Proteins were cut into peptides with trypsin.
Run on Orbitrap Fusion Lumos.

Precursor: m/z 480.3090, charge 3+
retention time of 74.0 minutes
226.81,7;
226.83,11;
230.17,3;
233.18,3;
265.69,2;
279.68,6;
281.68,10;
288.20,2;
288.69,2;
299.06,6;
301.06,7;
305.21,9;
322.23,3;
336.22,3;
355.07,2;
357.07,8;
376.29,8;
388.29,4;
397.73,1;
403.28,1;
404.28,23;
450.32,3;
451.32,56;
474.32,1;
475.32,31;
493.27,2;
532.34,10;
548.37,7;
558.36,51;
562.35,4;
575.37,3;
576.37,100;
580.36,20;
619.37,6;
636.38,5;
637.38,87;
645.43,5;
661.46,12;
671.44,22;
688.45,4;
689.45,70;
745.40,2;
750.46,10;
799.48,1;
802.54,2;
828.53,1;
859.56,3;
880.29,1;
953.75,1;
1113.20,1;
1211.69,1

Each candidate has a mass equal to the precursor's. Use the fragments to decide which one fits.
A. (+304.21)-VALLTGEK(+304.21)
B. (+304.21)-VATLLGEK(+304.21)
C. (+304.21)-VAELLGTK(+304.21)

(+304.21)-VATLLGEK(+304.21), candidate B. A count of matched b and y ions gives 7 for A, 10 for B and 3 for C.

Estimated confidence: 0.99
Fragment ions: {"451.32": "y(1) +K(+304.21)", "580.36": "y(2) +E", "637.38": "y(3) +G", "750.46": "y(4) +L", "404.28": "b(1) +(+304.21)-V", "475.32": "b(2) +A", "576.37": "b(3) +T", "689.45": "b(4) +L", "802.54": "b(5) +L", "859.56": "b(6) +G", "562.35": "y(2)-H2O", "281.68": "y(2)-H2O++", "619.37": "y(3)-H2O", "558.36": "b(3)-H2O", "671.44": "b(4)-H2O", "376.29": "a(1)", "548.37": "a(3)", "661.46": "a(4)", "305.21": "whole tag"}